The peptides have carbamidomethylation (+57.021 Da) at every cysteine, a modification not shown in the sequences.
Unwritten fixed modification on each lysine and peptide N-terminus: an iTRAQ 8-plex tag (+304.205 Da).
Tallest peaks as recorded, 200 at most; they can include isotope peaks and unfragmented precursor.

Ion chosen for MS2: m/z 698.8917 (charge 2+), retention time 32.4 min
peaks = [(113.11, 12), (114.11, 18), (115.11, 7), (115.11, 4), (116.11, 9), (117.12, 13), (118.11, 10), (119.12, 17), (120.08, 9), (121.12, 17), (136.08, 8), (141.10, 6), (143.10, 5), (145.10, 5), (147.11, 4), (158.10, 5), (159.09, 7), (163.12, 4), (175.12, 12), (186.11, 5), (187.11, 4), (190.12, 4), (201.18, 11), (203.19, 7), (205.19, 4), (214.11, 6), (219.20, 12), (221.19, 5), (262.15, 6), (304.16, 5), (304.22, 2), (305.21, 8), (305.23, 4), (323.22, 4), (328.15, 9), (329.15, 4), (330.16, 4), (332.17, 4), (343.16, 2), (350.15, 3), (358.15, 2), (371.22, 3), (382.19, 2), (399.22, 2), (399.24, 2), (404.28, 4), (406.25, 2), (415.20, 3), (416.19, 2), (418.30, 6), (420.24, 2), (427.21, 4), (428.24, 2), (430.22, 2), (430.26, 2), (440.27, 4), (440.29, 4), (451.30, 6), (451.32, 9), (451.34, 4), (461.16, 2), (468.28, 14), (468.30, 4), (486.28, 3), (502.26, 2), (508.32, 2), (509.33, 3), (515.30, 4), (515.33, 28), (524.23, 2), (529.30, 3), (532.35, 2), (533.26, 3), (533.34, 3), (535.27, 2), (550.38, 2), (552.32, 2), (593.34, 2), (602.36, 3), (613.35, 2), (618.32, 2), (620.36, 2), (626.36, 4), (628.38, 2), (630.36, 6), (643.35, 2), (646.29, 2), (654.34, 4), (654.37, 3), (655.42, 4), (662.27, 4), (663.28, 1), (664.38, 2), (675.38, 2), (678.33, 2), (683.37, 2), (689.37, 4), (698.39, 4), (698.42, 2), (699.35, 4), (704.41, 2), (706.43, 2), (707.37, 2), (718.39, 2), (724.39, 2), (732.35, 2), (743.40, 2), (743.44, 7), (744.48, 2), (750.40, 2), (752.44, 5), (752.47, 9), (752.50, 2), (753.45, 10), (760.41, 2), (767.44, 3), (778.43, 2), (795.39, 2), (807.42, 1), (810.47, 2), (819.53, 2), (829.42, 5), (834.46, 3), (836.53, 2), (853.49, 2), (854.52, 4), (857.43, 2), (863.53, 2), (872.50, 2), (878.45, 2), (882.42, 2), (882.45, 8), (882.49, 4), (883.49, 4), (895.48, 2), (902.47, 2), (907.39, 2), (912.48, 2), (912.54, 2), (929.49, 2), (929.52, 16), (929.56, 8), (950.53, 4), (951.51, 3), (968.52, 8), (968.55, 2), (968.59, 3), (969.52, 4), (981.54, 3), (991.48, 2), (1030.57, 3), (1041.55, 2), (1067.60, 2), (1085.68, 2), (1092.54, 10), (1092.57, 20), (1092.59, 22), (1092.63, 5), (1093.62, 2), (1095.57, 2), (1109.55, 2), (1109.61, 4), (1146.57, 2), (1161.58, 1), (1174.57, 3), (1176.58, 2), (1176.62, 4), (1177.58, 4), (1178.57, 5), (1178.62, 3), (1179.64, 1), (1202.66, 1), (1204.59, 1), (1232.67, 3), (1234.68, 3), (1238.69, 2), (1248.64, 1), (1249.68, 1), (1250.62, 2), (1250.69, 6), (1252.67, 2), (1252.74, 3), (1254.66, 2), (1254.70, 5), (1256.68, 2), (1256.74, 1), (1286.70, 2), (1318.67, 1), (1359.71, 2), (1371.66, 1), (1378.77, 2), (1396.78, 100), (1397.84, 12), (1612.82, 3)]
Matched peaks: y1 = 175.12, y4 = 515.33, y5 = 630.36, y6 = 743.44, y7 = 929.52, b1 = 468.28, b2 = 654.37, b3 = 767.44, b4 = 882.45, b5 = 981.54, b6 = 1109.61, y1-NH3 = 158.10, y7-NH3 = 912.48, b6-NH3 = 1092.57, a1 = 440.27, a2 = 626.36, internal DVQ = 343.16, internal WID = 415.20, imm W = 159.09, tag reporter = 113.11, tag reporter = 114.11, tag reporter = 115.11, tag reporter = 115.11, tag reporter = 116.11, tag reporter = 117.12, tag reporter = 118.11, tag reporter = 119.12, tag reporter = 121.12
Interpretation: YWIDVQLR
Reliability: 99%
Molecular formula: C59[13C]7H101N16[15N]O16 | Calculated monoisotopic mass: 1395.7817 Da | Precursor error: -9.2 ppm | Explained intensity: 28% | Organism: Arachis hypogaea | Observed mass: 1395.769 Da | Residues the ladder does not order: none

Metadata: Organism(s): Arachis hypogaea. Proteolysis: trypsin. Spectra were acquired on TripleTOF 5600.